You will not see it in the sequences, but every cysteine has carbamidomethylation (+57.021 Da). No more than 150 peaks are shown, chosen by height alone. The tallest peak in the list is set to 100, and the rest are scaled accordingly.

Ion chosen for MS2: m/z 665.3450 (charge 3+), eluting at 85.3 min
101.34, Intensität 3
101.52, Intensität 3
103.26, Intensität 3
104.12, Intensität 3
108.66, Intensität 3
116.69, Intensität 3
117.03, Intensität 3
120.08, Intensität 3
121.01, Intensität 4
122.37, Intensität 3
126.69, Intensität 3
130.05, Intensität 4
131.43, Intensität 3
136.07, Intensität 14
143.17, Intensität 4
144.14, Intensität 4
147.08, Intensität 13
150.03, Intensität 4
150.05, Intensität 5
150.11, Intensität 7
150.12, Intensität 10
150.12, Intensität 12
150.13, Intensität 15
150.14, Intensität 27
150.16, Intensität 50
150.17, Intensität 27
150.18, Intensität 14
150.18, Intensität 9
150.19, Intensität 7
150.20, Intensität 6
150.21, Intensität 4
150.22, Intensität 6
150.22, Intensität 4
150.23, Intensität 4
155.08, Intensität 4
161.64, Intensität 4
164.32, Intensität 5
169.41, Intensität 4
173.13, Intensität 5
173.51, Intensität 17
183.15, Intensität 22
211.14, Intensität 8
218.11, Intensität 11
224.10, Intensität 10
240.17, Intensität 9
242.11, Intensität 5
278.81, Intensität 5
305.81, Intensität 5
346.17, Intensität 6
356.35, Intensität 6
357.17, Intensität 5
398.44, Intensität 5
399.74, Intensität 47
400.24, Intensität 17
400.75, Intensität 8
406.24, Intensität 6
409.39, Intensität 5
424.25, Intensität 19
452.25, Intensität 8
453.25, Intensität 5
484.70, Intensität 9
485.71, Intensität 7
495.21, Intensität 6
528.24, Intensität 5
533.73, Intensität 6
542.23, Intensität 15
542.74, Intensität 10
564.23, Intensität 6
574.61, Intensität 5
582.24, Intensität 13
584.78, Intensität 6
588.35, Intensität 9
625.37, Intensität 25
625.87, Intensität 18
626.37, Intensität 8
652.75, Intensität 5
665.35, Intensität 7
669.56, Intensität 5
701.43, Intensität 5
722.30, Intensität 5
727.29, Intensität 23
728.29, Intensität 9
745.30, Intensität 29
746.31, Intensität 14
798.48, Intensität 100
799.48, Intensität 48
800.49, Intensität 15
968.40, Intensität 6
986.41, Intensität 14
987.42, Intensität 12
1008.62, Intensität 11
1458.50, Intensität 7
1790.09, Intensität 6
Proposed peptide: HGWNSYPSGPIPLNTVVR - probable, 90%
Elemental formula: C91H136N26O25
Monoisotopic mass: 1993.0170 Da
Error: -1.9 ppm
Intensity explained: 55%
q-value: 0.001
Source protein: Sushi domain-containing protein (LOC100057298, A0A3Q2I2C0)
Protein's organism: Equus caballus
Observed mass: 1993.013 Da
Order not fixed by the main ion series: H1-N4, P7-G9, N14-R18
Interpreted peaks:
| m/z | ion |
|---|---|
| 588.35 | y5 |
| 701.43 | y6 +L |
| 798.48 | y7 +P |
| 399.74 | y7 2+ |
| 1008.62 | y9 +PI |
| 625.37 | y12 2+ +PSG |
| 495.21 | b4 |
| 582.24 | b5 +S |
| 745.30 | b6 +Y |
| 986.41 | b9 +PSG |
| 542.23 | b10 2+ +P |
| 564.23 | b5-H2O |
| 727.29 | b6-H2O |
| 968.40 | b9-H2O |
| 484.70 | b9-H2O 2+ |
| 533.73 | b10-NH3 2+ |
| 665.35 | p 3+ |
| 155.08 | GP internal |
| 183.15 | PI-CO internal |
| 211.14 | PI internal |
| 224.10 | PSG-H2O internal |
| 242.11 | PSG internal |
| 452.25 | PSGPI internal |
| 136.07 | Imm-Y |
| 400.24 | y7 2+ isotope |
| 400.75 | y7 2+ 2nd isotope |
| 542.74 | b10 2+ isotope |
| 625.87 | y12 2+ isotope |
| 626.37 | y12 2+ 2nd isotope |
| 728.29 | b6-H2O isotope |
| 746.31 | b6 isotope |
| 799.48 | y7 isotope |
| 800.49 | y7 2nd isotope |

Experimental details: Species sampled: Equus caballus. Sample conditions: material: pregnant mare serum gonadotropin product; product: company C. The protein sample was treated with trypsin for digestion. For these measurements the instrument was Q Exactive.